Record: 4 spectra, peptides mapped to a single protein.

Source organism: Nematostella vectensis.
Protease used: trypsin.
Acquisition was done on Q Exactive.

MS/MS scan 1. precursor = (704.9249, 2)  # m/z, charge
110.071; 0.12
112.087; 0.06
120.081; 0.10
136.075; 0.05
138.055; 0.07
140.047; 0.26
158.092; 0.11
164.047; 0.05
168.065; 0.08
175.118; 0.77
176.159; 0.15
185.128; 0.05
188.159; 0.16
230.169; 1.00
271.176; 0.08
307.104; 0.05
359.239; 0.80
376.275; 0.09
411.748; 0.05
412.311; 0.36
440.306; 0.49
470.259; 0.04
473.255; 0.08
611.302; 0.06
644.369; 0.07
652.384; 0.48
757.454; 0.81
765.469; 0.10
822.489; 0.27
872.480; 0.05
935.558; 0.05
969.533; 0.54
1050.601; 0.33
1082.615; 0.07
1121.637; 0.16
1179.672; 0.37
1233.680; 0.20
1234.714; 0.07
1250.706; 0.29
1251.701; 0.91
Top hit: (+229.16)-PLPDLGIDAIR
Conf.: 99%
Other possibilities: n/a
Assigned peaks:
mz,ion
175.12,y1
359.24,y3
644.37,y6
757.45,y7
872.48,y8
969.53,y9
1082.62,y10
440.31,b2
652.38,b4
765.47,b5
822.49,b6
1050.60,b8
1121.64,b9
1234.71,b10
158.09,y1-NH3
271.18,y2-NH3
412.31,a2
185.13,int AI
611.30,int PDLGID
112.09,imm(R-NH3)
230.17,whole tag

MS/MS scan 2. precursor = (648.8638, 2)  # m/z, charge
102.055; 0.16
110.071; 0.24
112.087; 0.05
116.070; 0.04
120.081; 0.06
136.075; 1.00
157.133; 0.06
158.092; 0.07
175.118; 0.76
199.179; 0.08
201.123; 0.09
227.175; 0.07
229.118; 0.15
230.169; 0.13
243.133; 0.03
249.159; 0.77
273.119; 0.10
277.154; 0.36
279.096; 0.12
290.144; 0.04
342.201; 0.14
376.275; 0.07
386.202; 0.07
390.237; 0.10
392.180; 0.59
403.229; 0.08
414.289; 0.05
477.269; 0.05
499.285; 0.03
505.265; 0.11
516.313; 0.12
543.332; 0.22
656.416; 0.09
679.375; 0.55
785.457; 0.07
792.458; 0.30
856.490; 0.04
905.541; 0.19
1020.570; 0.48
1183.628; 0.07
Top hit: LYDLIYIIDR
Conf.: 99%
Other possibilities: n/a
Assigned peaks:
mz,ion
175.12,y1
290.14,y2
403.23,y3
516.31,y4
679.38,y5
792.46,y6
905.54,y7
1020.57,y8
1183.63,y9
277.15,b2
392.18,b3
505.27,b4
158.09,y1-NH3
273.12,y2-NH3
386.20,y3-NH3
499.29,y4-NH3
249.16,a2
477.27,a4
199.18,int LI-CO
201.12,int DL-CO
227.18,int LI
229.12,int DL
279.10,int YD
342.20,int DLI
390.24,int LIY
112.09,imm(R-NH3)
136.08,imm(Y)

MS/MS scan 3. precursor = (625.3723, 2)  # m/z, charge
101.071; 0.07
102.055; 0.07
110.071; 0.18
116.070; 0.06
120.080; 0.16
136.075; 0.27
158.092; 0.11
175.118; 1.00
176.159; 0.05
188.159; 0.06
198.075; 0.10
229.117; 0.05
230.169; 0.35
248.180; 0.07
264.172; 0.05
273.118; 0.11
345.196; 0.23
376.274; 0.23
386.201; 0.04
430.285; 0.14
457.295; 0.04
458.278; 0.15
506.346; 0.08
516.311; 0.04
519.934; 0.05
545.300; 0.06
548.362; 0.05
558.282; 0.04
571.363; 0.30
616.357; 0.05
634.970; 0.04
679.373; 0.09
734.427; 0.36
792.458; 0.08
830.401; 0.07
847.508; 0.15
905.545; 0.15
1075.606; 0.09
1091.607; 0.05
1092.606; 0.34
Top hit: (+229.16)-DLIYIIDR
Conf.: 99%
Other possibilities: n/a
Assigned peaks:
mz,ion
175.12,y1
516.31,y4
679.37,y5
792.46,y6
905.55,y7
345.20,b1
458.28,b2
571.36,b3
734.43,b4
847.51,b5
158.09,y1-NH3
273.12,y2-NH3
386.20,y3-NH3
430.29,a2
616.36,precursor-H2O^2
229.12,int ID
136.08,imm(Y)
230.17,whole tag

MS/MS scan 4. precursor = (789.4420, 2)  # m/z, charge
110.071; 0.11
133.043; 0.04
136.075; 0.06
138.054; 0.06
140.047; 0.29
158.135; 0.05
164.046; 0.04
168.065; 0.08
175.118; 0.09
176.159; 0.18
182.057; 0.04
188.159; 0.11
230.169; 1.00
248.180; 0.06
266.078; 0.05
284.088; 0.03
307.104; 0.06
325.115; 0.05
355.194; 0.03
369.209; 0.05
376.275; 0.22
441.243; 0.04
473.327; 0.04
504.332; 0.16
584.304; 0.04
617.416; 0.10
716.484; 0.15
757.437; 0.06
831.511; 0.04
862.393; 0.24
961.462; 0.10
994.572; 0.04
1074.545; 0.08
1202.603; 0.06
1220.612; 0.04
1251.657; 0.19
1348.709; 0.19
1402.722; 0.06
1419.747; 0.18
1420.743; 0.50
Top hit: (+229.16)-PPC(+57.02)YDVIQK(+229.16)
Conf.: 99%
Other possibilities: n/a
Assigned peaks:
mz,ion
376.28,y1
504.33,y2
617.42,y3
716.48,y4
831.51,y5
994.57,y6
1251.66,y8
584.30,b3
862.39,b5
961.46,b6
1074.55,b7
1202.60,b8
133.04,imm(C(cam))
136.08,imm(Y)
230.17,whole tag

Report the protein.
Laminin subunit gamma-1 (NEMVEDRAFT_v1g119462, A7SIF3).